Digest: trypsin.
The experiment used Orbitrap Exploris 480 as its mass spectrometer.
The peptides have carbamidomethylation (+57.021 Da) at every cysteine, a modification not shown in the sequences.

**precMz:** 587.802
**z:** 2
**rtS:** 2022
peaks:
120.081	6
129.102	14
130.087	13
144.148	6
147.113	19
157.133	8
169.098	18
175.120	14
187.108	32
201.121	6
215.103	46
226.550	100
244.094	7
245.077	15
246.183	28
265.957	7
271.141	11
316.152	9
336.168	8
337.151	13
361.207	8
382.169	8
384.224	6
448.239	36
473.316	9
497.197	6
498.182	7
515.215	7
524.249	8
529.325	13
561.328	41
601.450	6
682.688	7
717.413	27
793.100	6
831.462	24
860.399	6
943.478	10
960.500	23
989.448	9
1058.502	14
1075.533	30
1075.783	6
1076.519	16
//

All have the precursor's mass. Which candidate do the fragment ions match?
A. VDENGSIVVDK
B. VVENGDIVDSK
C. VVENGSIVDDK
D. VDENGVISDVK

The answer is D.

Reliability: confident
Fragment annotation:
- 129.102: y1-H2O
- 130.087: y1-NH3
- 147.113: y1
- 187.108: a2
- 201.121: internal IS
- 215.103: b2
- 244.094: internal EN
- 245.077: internal DE
- 246.183: y2
- 271.141: internal NGV
- 316.152: a3
- 361.207: y3
- 384.224: internal NGVI
- 448.239: y4
- 497.197: b5-H2O
- 498.182: b5-NH3
- 515.215: b5
- 561.328: y5
- 717.413: y7
- 831.462: y8
- 943.478: y9-NH3
- 960.500: y9
- 1058.502: y10-NH3
- 1075.533: y10